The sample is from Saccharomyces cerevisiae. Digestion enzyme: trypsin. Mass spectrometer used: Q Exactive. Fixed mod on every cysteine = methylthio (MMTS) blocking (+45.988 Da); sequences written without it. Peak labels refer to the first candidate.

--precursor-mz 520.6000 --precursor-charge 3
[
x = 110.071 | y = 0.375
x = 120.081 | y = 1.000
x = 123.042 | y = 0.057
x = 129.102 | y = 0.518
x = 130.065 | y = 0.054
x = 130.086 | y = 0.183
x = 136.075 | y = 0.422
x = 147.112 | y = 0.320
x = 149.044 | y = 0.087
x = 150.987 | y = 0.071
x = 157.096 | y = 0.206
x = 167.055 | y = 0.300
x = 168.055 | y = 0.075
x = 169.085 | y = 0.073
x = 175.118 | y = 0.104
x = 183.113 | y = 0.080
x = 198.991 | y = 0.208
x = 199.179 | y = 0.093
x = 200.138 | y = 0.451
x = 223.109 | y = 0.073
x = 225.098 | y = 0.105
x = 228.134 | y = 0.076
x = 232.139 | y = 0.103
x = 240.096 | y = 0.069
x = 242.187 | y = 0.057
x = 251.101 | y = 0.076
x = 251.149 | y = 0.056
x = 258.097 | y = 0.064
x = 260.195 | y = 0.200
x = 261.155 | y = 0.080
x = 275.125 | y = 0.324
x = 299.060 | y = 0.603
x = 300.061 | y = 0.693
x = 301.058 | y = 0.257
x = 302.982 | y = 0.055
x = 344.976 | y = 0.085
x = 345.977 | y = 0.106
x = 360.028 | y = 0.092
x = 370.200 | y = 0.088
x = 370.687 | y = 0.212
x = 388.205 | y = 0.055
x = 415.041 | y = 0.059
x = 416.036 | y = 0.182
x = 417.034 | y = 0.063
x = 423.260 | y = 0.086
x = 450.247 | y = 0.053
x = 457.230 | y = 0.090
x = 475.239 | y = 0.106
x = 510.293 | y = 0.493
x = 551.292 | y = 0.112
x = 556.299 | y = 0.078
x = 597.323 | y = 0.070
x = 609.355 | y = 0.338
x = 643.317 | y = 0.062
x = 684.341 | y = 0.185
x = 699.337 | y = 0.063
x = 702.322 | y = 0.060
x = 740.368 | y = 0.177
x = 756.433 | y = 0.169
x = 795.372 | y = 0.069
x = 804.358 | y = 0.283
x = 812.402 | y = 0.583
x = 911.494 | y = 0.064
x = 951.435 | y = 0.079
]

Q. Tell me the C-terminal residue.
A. Lysine, K.

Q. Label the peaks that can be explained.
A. 110.071 imm. H; 120.081 imm. F; 129.102 y1-H2O; 130.086 y1-NH3; 136.075 imm. Y; 147.112 y1; 242.187 y2-H2O; 260.195 y2; 275.125 b2; 370.200 b3-H2O; 388.205 b3; 423.260 y3; 457.230 b4-H2O; 475.239 b4; 510.293 y4; 556.299 b5-H2O; 609.355 y5; 756.433 y6; 804.358 b7; 951.435 b8

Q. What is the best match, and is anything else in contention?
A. HHLSVDDFVSYLK (high)

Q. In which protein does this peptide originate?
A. Pre-mRNA-splicing factor SAD1 (SAD1, P43589), residues 208 to 220.

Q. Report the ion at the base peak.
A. The m/z 120.081 peak is imm. F, meaning the immonium ion of phenylalanine.

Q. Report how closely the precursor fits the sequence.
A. Error in ppm: +0.1 (calculated m/z 520.5999).

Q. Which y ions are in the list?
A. y1, y2, y3, y4, y5 and y6.